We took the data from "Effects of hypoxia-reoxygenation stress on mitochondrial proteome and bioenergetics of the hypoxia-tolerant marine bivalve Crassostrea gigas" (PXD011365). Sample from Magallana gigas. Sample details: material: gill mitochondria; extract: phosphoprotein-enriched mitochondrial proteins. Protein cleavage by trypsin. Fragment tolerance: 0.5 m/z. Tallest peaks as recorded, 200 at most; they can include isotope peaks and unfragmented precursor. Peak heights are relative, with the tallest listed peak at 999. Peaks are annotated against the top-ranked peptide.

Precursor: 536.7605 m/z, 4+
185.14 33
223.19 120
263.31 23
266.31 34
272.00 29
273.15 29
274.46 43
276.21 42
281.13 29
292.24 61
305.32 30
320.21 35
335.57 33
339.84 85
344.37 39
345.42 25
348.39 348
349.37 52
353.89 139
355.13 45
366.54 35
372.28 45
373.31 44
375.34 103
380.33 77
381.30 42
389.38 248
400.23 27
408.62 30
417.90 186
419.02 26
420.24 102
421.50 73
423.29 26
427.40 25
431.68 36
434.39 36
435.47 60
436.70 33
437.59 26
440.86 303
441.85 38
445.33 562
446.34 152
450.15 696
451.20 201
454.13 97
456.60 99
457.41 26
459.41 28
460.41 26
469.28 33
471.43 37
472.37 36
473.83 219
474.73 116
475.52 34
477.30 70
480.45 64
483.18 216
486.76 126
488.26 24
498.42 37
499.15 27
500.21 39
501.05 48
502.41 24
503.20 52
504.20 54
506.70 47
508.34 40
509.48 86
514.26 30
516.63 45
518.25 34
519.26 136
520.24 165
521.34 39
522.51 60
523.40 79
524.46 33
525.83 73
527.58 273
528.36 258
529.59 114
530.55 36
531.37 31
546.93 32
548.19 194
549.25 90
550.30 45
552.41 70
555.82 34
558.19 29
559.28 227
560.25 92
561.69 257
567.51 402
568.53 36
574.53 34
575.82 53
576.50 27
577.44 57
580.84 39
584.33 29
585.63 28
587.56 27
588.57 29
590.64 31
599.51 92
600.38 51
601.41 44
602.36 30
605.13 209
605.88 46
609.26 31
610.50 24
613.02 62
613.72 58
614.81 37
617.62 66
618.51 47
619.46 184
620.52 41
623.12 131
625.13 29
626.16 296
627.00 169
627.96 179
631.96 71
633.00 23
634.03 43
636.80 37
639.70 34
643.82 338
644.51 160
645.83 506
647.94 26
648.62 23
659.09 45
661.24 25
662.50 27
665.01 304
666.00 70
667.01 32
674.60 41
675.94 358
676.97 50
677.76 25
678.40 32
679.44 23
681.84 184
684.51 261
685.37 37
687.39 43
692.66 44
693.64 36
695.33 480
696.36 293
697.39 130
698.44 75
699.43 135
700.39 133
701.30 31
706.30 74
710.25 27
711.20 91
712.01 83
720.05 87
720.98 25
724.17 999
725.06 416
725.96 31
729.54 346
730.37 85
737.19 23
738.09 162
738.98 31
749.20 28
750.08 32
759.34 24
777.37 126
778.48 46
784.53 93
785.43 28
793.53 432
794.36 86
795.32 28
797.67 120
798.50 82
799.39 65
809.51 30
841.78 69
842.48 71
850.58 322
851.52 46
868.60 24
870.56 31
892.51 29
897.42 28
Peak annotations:
  348.39 y4
  445.33 y5 +P
  559.28 y6 +N
  687.39 y7 +Q
  627.96 y12++
  684.51 y13++ +I
  720.05 y14++ +A
  276.21 b2 +FK
  520.24 b4 +ED
  353.89 b5++ +W
  777.37 b6 +A
  389.38 b6++
  665.01 b11++
  729.54 b12++ +E
  793.53 b13++ +Q
  850.58 b14++ +N
  567.51 b14+++
  599.51 y11++ or b10++
  446.34 y5 isotope
  521.34 b4 isotope
  560.25 y6 isotope
  778.48 b6 isotope
Proposed peptides:
- FKEDWAIGHLMEQNPGGSK (prob. 0.99)
Modifications: none; Chemical formula: C95H142N26O29S; Mass error: -1.3 ppm; Share of listed intensity explained: 24%; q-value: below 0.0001